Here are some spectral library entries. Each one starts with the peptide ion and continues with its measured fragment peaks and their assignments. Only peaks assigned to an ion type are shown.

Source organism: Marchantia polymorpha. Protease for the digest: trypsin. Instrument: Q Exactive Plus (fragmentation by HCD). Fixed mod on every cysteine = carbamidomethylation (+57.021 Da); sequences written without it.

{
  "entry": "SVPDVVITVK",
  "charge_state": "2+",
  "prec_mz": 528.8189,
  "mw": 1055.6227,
  "mass_to_charge": [129.102, 130.086, 147.113, 159.113, 185.092, 187.107, 213.087, 246.180, 284.159, 296.197, 312.155, 314.172, 314.206, 347.228, 411.222, 413.277, 426.762, 435.768, 460.312, 524.307, 559.381, 625.355, 658.448, 773.474, 870.528],
  "intensity": [0.06, 0.04, 0.11, 0.71, 0.10, 0.15, 0.27, 0.04, 0.02, 0.02, 0.14, 0.01, 0.01, 0.10, 0.12, 0.02, 0.02, 1.00, 0.10, 0.07, 0.13, 0.05, 0.22, 0.30, 0.34],
  "ion": ["y1-H2O+", "y1-NH3+", "y1+", "a2+", "int. PD-CO", "b2+", "int. PD", "y2+", "b3+", "int. VIT-H2O", "int. VPD", "int. DVV", "int. VIT", "y3+", "int. VPDV", "int. VVIT", "y8-H2O++", "y8++", "y4+", "int. PDVVI", "y5+", "int. PDVVIT", "y6+", "y7+", "y8+"]
}
Probability correct: 99%